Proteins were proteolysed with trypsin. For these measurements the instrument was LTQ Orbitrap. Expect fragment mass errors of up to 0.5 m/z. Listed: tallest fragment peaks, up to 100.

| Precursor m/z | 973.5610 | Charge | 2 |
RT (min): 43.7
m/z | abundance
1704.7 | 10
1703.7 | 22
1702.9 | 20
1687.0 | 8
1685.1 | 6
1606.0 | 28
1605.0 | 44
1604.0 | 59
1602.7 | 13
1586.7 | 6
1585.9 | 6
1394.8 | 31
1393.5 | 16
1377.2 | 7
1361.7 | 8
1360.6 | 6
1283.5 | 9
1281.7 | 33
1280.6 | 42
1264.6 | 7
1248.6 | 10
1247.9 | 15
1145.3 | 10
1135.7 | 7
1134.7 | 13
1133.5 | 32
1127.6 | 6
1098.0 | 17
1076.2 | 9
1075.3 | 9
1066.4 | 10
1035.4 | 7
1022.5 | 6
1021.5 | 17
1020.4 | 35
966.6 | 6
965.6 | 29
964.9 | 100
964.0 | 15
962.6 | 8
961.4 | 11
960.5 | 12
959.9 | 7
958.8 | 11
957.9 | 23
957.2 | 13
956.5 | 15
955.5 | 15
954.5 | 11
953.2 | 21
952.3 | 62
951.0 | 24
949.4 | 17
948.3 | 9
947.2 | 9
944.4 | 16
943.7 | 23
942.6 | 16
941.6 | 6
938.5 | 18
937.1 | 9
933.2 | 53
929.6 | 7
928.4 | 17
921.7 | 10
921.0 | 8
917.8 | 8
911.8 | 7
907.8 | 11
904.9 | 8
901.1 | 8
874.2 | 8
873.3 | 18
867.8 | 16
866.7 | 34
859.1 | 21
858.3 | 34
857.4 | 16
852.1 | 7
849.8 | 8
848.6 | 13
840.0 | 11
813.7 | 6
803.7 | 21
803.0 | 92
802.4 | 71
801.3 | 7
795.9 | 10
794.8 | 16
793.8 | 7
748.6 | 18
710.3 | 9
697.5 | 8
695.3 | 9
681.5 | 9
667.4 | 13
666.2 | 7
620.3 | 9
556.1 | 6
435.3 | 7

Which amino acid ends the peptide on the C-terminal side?
Lysine (K).

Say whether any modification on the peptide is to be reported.
No, none to report.

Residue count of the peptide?
Residues: 17.

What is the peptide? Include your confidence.
TLQPLLFINSAKFQTPK
Estimated confidence: 99%

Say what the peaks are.
y5 620.3
y9 1020.4
y10 1133.5
y11 1280.6
y12^2 697.5
y14 1604.0
y14^2 803.0
y15^2 866.7
b6 666.2
b10 1127.6
b15 1702.9
b15^2 852.1
y14-18 1585.9
p-18^2 964.9
y9 13C 1021.5
y10 13C 1134.7
y11 13C 1281.7
y14 13C 1605.0
b15 13C 1703.7